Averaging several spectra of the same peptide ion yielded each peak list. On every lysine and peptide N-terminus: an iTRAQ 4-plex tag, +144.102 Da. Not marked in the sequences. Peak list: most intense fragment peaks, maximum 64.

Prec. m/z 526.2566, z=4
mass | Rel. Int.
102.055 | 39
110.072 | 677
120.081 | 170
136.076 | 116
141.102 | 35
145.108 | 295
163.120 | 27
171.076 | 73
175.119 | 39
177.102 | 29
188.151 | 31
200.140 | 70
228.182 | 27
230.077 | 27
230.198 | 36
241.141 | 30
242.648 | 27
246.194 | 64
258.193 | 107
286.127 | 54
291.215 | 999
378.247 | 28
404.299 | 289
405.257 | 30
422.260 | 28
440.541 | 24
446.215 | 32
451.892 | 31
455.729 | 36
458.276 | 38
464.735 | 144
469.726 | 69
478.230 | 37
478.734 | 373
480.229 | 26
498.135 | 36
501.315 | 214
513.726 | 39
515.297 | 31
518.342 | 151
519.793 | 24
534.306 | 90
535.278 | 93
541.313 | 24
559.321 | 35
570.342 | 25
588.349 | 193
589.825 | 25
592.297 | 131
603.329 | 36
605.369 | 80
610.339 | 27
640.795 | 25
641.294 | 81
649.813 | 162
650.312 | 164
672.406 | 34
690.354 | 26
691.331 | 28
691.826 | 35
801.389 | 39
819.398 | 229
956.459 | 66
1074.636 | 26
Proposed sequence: LFES[Phospho]SEHINDTSNLK
Est. probability: 55%
Other candidates: LFESS[Phospho]EHINDTSNLK 40%
From protein: Protein EVI2B (Evi2b, Q8VD58)
Organism: Mus musculus
Peak labels (top candidate): 291.22 (y1); 404.30 (y2); 518.34 (y3); 605.37 (y4); 258.19 (b1); 405.26 (b2); 534.31 (b3); 641.29 (b9(2+)); 501.32 (y3-NH3); 588.35 (y4-NH3); 603.33 (b4-H3PO4); 690.35 (b5-H3PO4); 819.40 (b6-H3PO4); 956.46 (b7-H3PO4); 478.73 (b7-H3PO4(2+)); 535.28 (b8-H3PO4(2+)); 592.30 (b9-H3PO4(2+)); 649.81 (b10-H3PO4(2+)); 230.20 (a1); 230.08 (int(ND)); 102.06 (E immonium); 110.07 (H immonium); 120.08 (F immonium); 145.11 (intact tag); 650.31 (b10-H3PO4(2+) 13C)

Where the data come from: The sample under study is from Mus musculus. Fragmentation method: HCD.